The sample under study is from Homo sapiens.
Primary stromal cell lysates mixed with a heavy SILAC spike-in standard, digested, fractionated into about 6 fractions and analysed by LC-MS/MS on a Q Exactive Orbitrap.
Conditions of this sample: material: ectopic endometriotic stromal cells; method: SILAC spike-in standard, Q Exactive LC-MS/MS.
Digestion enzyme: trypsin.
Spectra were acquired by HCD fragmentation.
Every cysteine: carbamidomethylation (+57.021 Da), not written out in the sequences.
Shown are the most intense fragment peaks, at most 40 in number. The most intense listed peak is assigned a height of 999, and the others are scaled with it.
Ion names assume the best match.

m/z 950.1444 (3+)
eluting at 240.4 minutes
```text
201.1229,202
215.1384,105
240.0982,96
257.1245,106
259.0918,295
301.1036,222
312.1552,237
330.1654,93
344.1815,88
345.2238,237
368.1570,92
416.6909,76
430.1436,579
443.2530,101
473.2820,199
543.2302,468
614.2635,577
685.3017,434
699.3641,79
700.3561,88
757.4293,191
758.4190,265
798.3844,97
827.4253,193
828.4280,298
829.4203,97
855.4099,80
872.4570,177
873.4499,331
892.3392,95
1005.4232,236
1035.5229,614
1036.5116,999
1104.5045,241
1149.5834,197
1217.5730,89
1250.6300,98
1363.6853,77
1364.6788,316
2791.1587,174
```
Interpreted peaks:
mz,ion
345.2238,y3 +GLR
473.2820,y4 +Q
758.4190,y7 +N[Deamidated]AV
873.4499,y8 +D
1036.5116,y9 +Y
1149.5834,y10 +I
1250.6300,y11 +T
1364.6788,y12 +N
201.1229,b2 +VT
330.1654,b3 +E
443.2530,b4 +L
699.3641,b6 +QQ
827.4253,b7 +Q
312.1552,b3-H2O
344.1815,internal TEL
Proposed sequence: VTELQQQPLCTSVNTIYDN[Deamidated]AVQGLR (0.95)
Elemental formula: C121H198N34O43S | Mass error: +1.4 ppm | Share of listed intensity explained: 39% | From protein: Leucine-rich repeat-containing protein 59 (LRRC59, Q96AG4) | Stretches of unproven order: V1-T2, P8-V13, N19-V21, G23-R25